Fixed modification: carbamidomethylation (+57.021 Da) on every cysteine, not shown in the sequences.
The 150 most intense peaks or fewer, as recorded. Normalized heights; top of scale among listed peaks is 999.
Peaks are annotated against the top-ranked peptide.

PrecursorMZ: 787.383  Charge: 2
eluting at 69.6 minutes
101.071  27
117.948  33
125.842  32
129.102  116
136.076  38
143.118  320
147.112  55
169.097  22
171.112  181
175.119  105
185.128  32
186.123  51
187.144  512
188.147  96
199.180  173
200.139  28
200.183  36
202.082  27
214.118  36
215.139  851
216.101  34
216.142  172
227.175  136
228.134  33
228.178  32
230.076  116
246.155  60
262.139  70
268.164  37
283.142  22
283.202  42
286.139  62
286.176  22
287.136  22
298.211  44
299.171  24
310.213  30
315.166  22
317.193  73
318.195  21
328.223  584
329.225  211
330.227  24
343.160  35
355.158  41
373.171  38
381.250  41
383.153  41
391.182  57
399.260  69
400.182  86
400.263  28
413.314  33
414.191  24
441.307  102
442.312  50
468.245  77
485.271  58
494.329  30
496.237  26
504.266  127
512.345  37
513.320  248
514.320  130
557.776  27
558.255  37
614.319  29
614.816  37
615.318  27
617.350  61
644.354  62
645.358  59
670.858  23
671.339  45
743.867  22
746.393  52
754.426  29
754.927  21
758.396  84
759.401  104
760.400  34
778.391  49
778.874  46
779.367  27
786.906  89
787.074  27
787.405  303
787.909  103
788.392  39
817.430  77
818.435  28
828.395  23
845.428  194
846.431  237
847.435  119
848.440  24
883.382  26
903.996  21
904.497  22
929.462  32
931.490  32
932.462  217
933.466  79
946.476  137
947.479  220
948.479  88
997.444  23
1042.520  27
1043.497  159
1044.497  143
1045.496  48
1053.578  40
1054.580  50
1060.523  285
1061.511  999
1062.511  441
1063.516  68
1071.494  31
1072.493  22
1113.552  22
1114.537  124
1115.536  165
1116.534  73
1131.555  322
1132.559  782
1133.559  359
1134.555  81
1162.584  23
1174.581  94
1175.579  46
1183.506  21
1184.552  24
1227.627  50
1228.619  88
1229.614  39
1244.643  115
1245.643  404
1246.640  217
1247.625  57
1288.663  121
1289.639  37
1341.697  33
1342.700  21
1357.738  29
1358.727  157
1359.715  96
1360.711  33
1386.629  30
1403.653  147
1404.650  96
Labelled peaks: 129.102 -> y1-H2O, 143.118 -> a2, 147.112 -> y1, 171.112 -> b2, 262.139 -> y2, 286.139 -> b3, 343.160 -> int DNI, 373.171 -> y3-H2O, 383.153 -> b4-NH3, 391.182 -> y3, 400.182 -> b4, 496.237 -> b5-NH3, 504.266 -> y4, 617.350 -> y5, 746.393 -> y6, 778.874 -> p-NH3++, 817.430 -> y7, 818.435 -> y7 iso1, 932.462 -> y8, 933.466 -> y8 iso1, 1043.497 -> y9-H2O, 1044.497 -> y9-H2O iso1, 1045.496 -> y9-H2O iso2, 1174.581 -> y10, 1175.579 -> y10 iso1, 1386.629 -> y12-NH3, 1403.653 -> y12, 1404.650 -> y12 iso1
Call: AVDNIEDAEILEDK 50% / AVDNIEDAEIIEDK 50%
Neutral mass: 1572.751 Da
Looks chimeric with: TIIIANTSNMPVAAR (2+), giving 175.119 -> y1, 215.139 -> b2, 246.155 -> y2, 317.193 -> y3, 328.223 -> b3, 441.307 -> b4, 512.345 -> b5, 644.354 -> y6, 758.396 -> y7, 845.428 -> y8, 946.476 -> y9, 1060.523 -> y10, 1131.555 -> y11, 1244.643 -> y12

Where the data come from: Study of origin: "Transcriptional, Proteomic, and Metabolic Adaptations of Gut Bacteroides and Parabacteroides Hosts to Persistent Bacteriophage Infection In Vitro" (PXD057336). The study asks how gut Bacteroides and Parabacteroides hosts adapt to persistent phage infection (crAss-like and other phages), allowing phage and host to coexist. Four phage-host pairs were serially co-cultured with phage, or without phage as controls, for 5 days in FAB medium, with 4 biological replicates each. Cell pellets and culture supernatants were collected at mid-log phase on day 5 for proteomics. The protease here was trypsin. Which instrument and fragmentation? Orbitrap Exploris 480 and HCD.